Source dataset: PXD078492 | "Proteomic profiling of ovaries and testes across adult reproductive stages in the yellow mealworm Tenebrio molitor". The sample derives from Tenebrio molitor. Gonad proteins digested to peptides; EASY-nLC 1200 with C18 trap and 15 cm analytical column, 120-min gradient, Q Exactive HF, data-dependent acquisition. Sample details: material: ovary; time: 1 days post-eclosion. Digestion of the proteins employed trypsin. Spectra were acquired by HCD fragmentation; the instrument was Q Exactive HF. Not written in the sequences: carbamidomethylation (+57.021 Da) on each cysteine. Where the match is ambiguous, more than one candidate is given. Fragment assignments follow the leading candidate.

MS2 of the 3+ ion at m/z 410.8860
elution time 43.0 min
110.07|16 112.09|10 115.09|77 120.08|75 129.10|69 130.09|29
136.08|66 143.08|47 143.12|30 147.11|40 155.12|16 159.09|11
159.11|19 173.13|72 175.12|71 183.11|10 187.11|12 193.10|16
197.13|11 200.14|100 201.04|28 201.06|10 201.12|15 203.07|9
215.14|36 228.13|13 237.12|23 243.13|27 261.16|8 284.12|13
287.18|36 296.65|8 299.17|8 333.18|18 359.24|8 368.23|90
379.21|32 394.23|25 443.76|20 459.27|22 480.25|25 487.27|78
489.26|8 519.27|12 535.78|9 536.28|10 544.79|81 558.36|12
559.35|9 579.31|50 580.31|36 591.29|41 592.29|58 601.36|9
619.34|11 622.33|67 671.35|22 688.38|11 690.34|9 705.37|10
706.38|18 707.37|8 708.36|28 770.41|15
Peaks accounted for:
- 175.12: y1
- 287.18: y4++
- 688.38: y5
- 394.23: y6++
- 443.76: y7++
- 487.27: y8++
- 544.79: y9++
- 580.31: y10++
- 143.08: b2
- 671.35: y5-NH3
- 770.41: y6-NH3
- 535.78: y9-H2O++
- 536.28: y9-NH3++
- 115.09: a2
- 112.09: imm. R-NH3
Top candidate: AADSVVDEIRR (secure, 99%)
Molecular formula: C50H87N17O19
Cleavages seen: 8 of 10
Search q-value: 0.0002
Protein's organism: Tenebrio molitor
Observed mass: 1229.636 Da
Order not fixed by the main ion series: E8-R10
Apparently also in the isolation window: LEVFGEK (2+, m/z 411.22): y1 147.11, b2 243.13, y3 333.18, y4 480.25, y5 579.31, y6 708.36